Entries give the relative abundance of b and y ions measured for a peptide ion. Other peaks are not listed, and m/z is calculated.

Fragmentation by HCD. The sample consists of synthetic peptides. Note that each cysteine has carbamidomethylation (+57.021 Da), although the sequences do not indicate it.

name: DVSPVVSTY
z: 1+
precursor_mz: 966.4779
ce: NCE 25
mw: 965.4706
moz: [215.103,283.129,302.135,370.161,399.187,469.229,498.256,597.324,665.350,684.356,752.383,785.404]
RelativeIntensity: [30,90,140,30,260,130,980,1000,920,270,200,100]
assignment: ["b2","y2","b3","y3","b4","y4","b5","b6","y6","b7","y7","b8"]

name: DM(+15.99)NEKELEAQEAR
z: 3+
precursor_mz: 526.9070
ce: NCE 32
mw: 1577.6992
moz: [175.119,246.156,252.132,263.070,375.199,377.113,382.150,503.257,506.155,537.283,574.294,601.804,658.826,703.337,763.293,816.421,876.377,945.464]
RelativeIntensity: [250,330,20,140,350,30,40,510,110,70,1000,20,170,540,370,220,160,150]
assignment: ["y1","y2","y4++","b2","y3","b3","b6++","y4","b4","y9++","y5","y10++","y11++","y6","b6","y7","b7","y8"]

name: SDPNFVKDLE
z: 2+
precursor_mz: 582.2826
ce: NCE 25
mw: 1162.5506
moz: [148.060,203.066,261.145,300.119,376.171,414.162,452.214,481.253,504.266,508.756,538.767,561.230,603.335,660.299,750.403,864.446,903.421,961.499,1016.505]
RelativeIntensity: [300,150,40,10,10,20,20,1000,110,10,10,50,130,30,80,30,20,50,30]
assignment: ["y1","b2","y2","b3","y3","b4","b8++","y8++","y4","b9++","y9++","b5","y5","b6","y6","y7","b8","y8","b9"]

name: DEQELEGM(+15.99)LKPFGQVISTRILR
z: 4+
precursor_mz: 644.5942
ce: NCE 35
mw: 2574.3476
moz: [175.119,245.077,249.161,288.203,373.135,429.780,462.945,479.314,502.178,505.644,543.343,571.854,592.350,611.357,645.388,654.372,692.066,693.914,735.080,757.962,763.391,777.767,814.504,916.532,981.054]
RelativeIntensity: [190,410,10,20,140,20,70,20,80,40,20,70,30,330,290,270,280,1000,200,130,70,70,90,50,20]
assignment: ["y1","b2","y6+++","y2","b3","y7++","y12+++","y8++","b4","y13+++","y9++","y10++","y15+++","y16+++","y11++","y17+++","y18+++","y12++","y19+++","y13++","b20+++","y20+++","y14++","y16++","y17++"]

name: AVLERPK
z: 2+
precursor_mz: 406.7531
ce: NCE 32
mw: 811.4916
moz: [147.113,171.113,244.166,284.197,321.700,371.235,400.267,529.309,642.393,741.462]
RelativeIntensity: [50,210,40,20,120,60,80,280,1000,40]
assignment: ["y1","b2","y2","b3","y5++","y6++","y3","y4","y5","y6"]

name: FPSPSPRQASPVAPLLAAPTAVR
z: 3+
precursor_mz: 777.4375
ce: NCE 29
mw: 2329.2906
moz: [175.119,245.128,272.166,332.160,504.814,516.245,528.267,540.332,543.325,576.793,614.362,626.328,661.846,685.399,710.373,766.915,769.399,798.483,823.457,858.975,894.494,911.567,968.495,1000.076,1008.620,1043.592,1055.527,1079.657,1092.118,1178.726,1251.648,1275.778,1322.685]
RelativeIntensity: [50,110,30,80,410,30,130,80,590,130,490,270,460,940,190,250,20,700,130,70,20,220,30,190,1000,200,150,200,30,30,190,40,610]
assignment: ["y1","b2","y5++","b3","y10++","b5","b10++","y11++","y5","b11++","y6","b12++","b13++","y7","b14++","b15++","b7","y8","b16++","b17++","b18++","y9","b9","y20++","y10","y21++","b10","y11","y22++","y12","b12","y13","b13"]

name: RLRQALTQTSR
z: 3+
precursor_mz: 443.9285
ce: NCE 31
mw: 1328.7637
moz: [175.119,213.650,262.151,277.680,296.656,313.198,363.199,369.740,420.264,426.294,484.293,491.257,534.817,578.333,587.339,592.305,705.389,776.426,904.485]
RelativeIntensity: [590,340,90,150,110,110,360,140,180,80,300,480,310,350,700,1000,280,200,110]
assignment: ["y1","b3++","y2","b4++","y5++","b5++","y3","b6++","b7++","b3","b8++","y4","b9++","b10++","y10++","y5","y6","y7","y8"]

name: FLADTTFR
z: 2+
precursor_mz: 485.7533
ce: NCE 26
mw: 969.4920
moz: [175.119,261.160,332.197,412.219,423.235,524.283,639.310,710.347,823.431]
RelativeIntensity: [10,240,20,10,20,120,170,1000,100]
assignment: ["y1","b2","b3","y7++","y3","y4","y5","y6","y7"]

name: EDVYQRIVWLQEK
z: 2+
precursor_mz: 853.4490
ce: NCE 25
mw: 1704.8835
moz: [147.113,276.155,344.145,404.214,517.298,595.304,651.846,681.880,703.377,715.875,731.414,780.396,788.928,791.368,802.446,904.452,1003.521,1189.600,1302.684,1430.743,1559.785]
RelativeIntensity: [100,190,20,200,230,70,30,40,340,30,1000,70,170,30,90,80,470,270,290,170,130]
assignment: ["y1","y2","b3","y3","y4","b9++","b10++","y10++","y5","b11++","y11++","b12++","y12++","b6","y6","b7","b8","b9","b10","b11","b12"]

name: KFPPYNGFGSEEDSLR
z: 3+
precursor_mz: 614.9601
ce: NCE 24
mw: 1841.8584
moz: [175.119,276.171,288.203,373.223,374.677,375.235,402.706,418.193,446.704,470.276,476.240,490.262,520.238,548.749,619.305,633.340,748.347,784.355,804.404,835.379,892.401,951.472,1039.469,1096.491]
RelativeIntensity: [60,340,30,110,110,210,130,150,130,40,50,480,170,160,720,150,550,270,250,340,1000,50,100,160]
assignment: ["y1","b2","y2","b3","y6++","y3","b7++","y7++","y8++","b4","b8++","y4","y9++","y10++","y5","b5","y6","y14++","b7","y7","y8","b8","y9","y10"]

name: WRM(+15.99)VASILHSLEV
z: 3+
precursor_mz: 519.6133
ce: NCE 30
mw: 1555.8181
moz: [118.086,245.615,247.129,295.149,330.668,343.188,487.268,490.223,555.797,584.304,589.292,599.313,655.856,660.329,697.388,720.377,747.361,860.445,897.504,973.529]
RelativeIntensity: [720,50,50,110,110,50,50,90,330,110,210,640,230,120,90,1000,130,110,190,240]
assignment: ["y1","b3++","y2","b4++","b5++","b2","b8++","b3","b9++","y5","b4","b10++","b11++","b5","y6","b12++","b6","b7","y8","b8"]

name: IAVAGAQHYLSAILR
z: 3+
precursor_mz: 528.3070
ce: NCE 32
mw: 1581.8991
moz: [175.119,185.128,284.197,288.203,355.234,401.287,472.324,486.785,550.814,559.356,586.333,614.844,650.362,672.440,699.896,735.415,835.504,911.473,972.562,1100.621,1111.589,1171.658,1228.680,1299.717]
RelativeIntensity: [120,600,110,50,20,40,70,230,40,220,60,500,1000,310,770,560,410,10,270,70,20,20,30,20]
assignment: ["y1","b2","b3","y2","b4","y3","y4","y8++","y9++","y5","y10++","y11++","y12++","y6","y13++","y14++","y7","b9","y8","y9","b11","y10","y11","y12"]

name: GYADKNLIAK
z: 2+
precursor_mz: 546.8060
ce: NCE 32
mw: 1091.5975
moz: [147.113,218.150,221.092,292.129,331.234,343.732,401.245,407.156,436.764,444.318,518.295,535.251,558.361,649.294,686.456,762.378,801.483,872.520,875.462,946.499]
RelativeIntensity: [510,830,610,170,160,90,110,100,760,150,300,90,200,190,340,530,640,1000,220,130]
assignment: ["y1","y2","b2","b3","y3","y6++","y7++","b4","y8++","y4","y9++","b5","y5","b6","y6","b7","y7","y8","b8","b9"]

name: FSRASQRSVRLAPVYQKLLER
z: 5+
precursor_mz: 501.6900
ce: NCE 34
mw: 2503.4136
moz: [175.119,265.668,304.162,329.716,382.561,391.209,392.551,417.246,430.246,453.925,462.246,475.277,486.276,519.299,530.330,573.338,573.653,588.323,616.339,658.425,659.038,680.384,728.910,757.445,778.444,786.483,859.976,924.005,949.547]
RelativeIntensity: [400,40,210,70,20,20,70,1000,20,300,10,20,180,960,960,90,750,20,540,260,240,10,20,10,130,50,90,20,20]
assignment: ["y1","y4++","y2","y5++","y9+++","b3","b10+++","y3","b11+++","b12+++","b4","y7++","b13+++","b14+++","y4","y9++","b15+++","b10++","b16+++","y5","b17+++","b12++","b13++","y19+++","b14++","y6","b15++","b16++","y7"]